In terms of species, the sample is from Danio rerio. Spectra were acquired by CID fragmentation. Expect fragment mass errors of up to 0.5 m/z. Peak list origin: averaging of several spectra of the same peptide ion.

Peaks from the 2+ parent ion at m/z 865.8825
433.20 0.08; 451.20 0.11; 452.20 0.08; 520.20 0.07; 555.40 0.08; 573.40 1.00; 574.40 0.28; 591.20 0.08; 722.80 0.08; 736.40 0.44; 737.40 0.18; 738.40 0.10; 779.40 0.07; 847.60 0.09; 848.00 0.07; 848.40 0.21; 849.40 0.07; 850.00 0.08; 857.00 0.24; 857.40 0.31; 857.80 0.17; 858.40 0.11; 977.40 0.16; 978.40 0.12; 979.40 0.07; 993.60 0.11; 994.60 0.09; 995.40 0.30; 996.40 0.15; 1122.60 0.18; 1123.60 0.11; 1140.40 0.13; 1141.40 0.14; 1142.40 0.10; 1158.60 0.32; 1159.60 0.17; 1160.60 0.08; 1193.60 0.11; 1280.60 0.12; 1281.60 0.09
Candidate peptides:
* [+42.0106]-MNYSAEQEYPDLTK (high)
PTMs: acetylation on the N-terminus | Chemical formula: C75H111N17O28S | Backbone bonds with an ion: 7 of 13 | Residues whose order the peaks leave open: N2-Y3, Q7-E8, P10-K14
Peak identities:
  433.20 b3-H2O
  451.20 b3
  520.20 b4-H2O
  555.40 y5-H2O
  573.40 y5
  574.40 y5 13C
  591.20 b5-H2O
  736.40 y6
  737.40 y6 13C
  779.40 y13++
  848.40 b7-H2O
  857.00 precursor-H2O++
  977.40 b8-H2O
  993.60 y8
  994.60 y8 13C
  995.40 b8
  996.40 b8 13C
  1122.60 y9
  1123.60 y9 13C
  1140.40 b9-H2O
  1141.40 b9-NH3
  1142.40 b9-NH3 13C
  1158.60 b9
  1159.60 b9 13C
  1193.60 y10
  1280.60 y11
  1281.60 y11 13C